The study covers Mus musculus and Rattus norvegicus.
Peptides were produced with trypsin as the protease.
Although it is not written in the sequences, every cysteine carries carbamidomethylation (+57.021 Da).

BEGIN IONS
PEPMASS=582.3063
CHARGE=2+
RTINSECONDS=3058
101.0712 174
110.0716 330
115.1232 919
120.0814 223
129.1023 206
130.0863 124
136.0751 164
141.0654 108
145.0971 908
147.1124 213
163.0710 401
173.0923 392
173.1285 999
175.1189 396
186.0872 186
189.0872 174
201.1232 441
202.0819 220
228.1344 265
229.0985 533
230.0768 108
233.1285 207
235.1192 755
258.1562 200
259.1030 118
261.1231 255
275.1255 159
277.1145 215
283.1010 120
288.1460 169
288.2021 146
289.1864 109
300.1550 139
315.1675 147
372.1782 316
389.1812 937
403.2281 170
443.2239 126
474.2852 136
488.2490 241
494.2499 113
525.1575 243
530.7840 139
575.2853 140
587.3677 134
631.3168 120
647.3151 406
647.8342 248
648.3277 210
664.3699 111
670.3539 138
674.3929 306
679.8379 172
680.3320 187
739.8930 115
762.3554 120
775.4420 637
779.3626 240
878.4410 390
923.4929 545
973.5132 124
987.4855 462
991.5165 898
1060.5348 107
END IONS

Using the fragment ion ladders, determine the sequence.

The 2+ precursor ion, m/z 582.3063, has neutral mass 1162.598 Da.

y fragments, read from the C-terminus, starting with one water and one proton (19.018):
y1 175.1189: +156.1011 = R
y2 288.2021: +113.0832 = L/I
y3 474.2852: +186.0831 = W
y4 587.3677: +113.0825 = L/I
y5 674.3929: +87.0252 = S
y6 775.4420: +101.0491 = T
y8 991.5165: +216.0745 = a gap consistent with D + T, or E + S
How far from the last y ion to MH+? 172.09 = a gap consistent with A + T

So far the sequence reads {172.09}{216.0745}TSLWLR, with masses in place of the unread parts. Mass does not tell L from I, so L stands for either.

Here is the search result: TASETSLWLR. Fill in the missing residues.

172.09: TA, 172.085 by calculation
216.0745: SE, 216.075 by calculation
Its calculated mass is 1162.598 Da, and the precursor gives 1162.598.

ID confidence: 0.99
Fragment annotation:
mz,ion
145.0971,a2
173.0923,b2
175.1189,y1
288.2021,y2
474.2852,y3
488.2490,internal TSLW
587.3677,y4
674.3929,y5
775.4420,y6
973.5132,y8-H2O
991.5165,y8